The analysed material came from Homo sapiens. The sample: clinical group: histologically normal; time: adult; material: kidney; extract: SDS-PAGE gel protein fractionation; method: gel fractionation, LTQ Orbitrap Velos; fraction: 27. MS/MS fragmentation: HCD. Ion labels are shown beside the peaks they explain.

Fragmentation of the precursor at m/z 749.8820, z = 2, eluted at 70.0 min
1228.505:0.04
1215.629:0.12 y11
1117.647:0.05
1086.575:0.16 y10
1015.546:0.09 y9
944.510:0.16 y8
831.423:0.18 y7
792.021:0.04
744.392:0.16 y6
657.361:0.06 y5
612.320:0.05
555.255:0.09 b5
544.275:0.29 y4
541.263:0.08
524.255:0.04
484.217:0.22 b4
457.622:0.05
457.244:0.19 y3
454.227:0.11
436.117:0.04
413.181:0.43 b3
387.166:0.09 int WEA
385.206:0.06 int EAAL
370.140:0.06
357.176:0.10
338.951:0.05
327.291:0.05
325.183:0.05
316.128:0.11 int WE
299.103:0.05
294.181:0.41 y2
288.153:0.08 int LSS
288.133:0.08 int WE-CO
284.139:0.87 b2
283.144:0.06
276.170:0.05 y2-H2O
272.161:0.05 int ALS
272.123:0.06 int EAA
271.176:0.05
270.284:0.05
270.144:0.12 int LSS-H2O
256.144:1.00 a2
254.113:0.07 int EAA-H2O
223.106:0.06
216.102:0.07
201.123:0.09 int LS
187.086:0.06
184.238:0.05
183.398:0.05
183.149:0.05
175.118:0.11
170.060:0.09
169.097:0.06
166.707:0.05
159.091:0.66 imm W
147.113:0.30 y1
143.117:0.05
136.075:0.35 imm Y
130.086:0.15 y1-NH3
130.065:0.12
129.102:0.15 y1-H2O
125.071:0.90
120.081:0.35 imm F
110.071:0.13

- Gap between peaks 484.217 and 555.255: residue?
  It works out to 71.038, which fits alanine (A) (residue mass 71.037).

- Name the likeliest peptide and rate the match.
  PWEAALSSLSYFK
P(correct): 99%